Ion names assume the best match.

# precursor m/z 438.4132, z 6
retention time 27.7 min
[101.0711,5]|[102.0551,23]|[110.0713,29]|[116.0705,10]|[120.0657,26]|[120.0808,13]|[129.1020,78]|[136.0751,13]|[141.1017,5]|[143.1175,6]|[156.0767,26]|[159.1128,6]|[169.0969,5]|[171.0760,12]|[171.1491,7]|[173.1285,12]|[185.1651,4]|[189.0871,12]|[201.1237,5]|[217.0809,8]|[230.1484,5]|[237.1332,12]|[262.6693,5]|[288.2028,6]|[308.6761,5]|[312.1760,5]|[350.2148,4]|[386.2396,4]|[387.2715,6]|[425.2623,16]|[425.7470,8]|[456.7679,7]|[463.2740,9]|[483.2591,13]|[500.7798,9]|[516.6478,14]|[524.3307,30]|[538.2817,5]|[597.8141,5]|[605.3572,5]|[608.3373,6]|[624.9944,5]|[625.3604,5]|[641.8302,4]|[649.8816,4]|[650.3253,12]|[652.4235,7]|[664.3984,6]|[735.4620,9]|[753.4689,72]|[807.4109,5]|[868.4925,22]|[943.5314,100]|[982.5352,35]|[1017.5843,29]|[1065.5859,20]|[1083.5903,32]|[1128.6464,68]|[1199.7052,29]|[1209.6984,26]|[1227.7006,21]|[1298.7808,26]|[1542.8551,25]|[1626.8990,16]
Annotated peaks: 102.0551 -> E immonium | 110.0713 -> H immonium | 156.0767 -> y1 | 189.0871 -> internal-SE-CO | 217.0809 -> internal-SE | 230.1484 -> internal-TK | 262.6693 -> y4++ | 308.6761 -> b5++ | 312.1760 -> y2 | 425.2623 -> y3 | 425.7470 -> y7-H2O++ | 483.2591 -> y8-NH3++ | 500.7798 -> b9++ | 524.3307 -> y4 | 597.8141 -> y10-H2O++ | 605.3572 -> b11-H2O++ | 624.9944 -> b17+++ | 641.8302 -> y11-NH3++ | 650.3253 -> y11++ | 652.4235 -> y5 | 735.4620 -> y6-H2O | 753.4689 -> y6 | 868.4925 -> y7 | 943.5314 -> b8 | 982.5352 -> y8 | 1065.5859 -> y9-H2O | 1083.5903 -> y9 | 1128.6464 -> b10 | 1209.6984 -> b11-H2O | 1227.7006 -> b11 | 1542.8551 -> b14 | 1626.8990 -> b15-NH3
Proposed sequence: TTTRRIVDGKVVSETNDTKVLRH
Estimated confidence: secure
Mods: none | Monoisotopic mass: 2624.4358 Da | Share of listed intensity explained: 64% | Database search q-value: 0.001 | Taxon: Homo sapiens

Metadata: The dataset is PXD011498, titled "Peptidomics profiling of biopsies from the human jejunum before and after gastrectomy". Sample species: Homo sapiens. Sample details: material: jejunum biopsy tissue; extract: peptides, guanidine HCl homogenate, acetonitrile precipitation, HLB solid phase extraction, reduced and alkylated. The samples were not digested with a protease. Mass spectrometer: Q Exactive.